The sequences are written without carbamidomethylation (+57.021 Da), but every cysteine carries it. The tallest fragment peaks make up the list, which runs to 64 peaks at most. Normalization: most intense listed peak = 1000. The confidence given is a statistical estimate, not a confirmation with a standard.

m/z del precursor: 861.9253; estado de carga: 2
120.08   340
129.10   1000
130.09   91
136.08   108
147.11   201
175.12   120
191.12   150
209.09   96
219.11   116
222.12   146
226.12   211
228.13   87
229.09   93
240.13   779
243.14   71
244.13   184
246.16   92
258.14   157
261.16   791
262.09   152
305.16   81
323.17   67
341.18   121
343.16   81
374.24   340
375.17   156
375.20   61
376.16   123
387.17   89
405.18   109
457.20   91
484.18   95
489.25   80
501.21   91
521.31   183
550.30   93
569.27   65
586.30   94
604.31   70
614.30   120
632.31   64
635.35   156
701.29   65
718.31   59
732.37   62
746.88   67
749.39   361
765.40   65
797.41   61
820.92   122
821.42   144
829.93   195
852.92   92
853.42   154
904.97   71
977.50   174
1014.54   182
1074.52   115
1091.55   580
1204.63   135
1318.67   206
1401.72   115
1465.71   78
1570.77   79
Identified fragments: {"y1+": 147.11, "y2+": 261.16, "y3+": 374.24, "y4+": 521.31, "y5+": 635.35, "y6+": 749.39, "y8+": 977.50, "y9+": 1091.55, "y10+": 1204.63, "y11+": 1318.67, "y12+": 1465.71, "y13++": 797.41, "b2+": 258.14, "b3+": 405.18, "b5+": 632.31, "y1-H2O+": 129.10, "y1-NH3+": 130.09, "y2-H2O+": 243.14, "y2-NH3+": 244.13, "y6-NH3+": 732.37, "y9-NH3+": 1074.52, "y12-CH4SO+": 1401.72, "y13-CH4SO++": 765.40, "b2-H2O+": 240.13, "b3-CH4SO+": 341.18, "b3-H2O+": 387.17, "b4-H2O+": 501.21, "b5-H2O+": 614.30, "a5+": 604.31, "precursor-CH4SO++": 829.93, "precursor-H2O++": 852.92, "precursor-NH3++": 853.42, "internal NI": 228.13, "internal NN": 229.09, "internal M(ox)N": 262.09, "internal IND": 343.16, "internal M(ox)NI": 375.17, "internal NFL": 375.20, "internal NNF": 376.16, "internal NIND": 457.20, "internal INNF": 489.25, "Imm-F": 120.08}
Likeliest peptide: EKM(ox)NINDINNFLNK
Probability: 99%
Elemental formula: C73H119N21O25S
Calculated monoisotopic mass: 1721.8407 Da
Precursor mass error: -2.7 ppm
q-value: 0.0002
Source protein: Acetate kinase (ackA, O52594)
Residues: 257-270
Taxon: Acetivibrio thermocellus

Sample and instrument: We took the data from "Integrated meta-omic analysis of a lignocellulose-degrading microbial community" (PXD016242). Conditions of this sample: organism: SEM1b microbial consortium (Ruminiclostridium thermocellum, Coprothermobacter proteolyticus, Methanothermobacter thermautotrophicus and others); material: cells from culture; medium: spruce cellulose medium; time: 18 h. Proteolysis: trypsin. Run on Q Exactive, fragmented with HCD.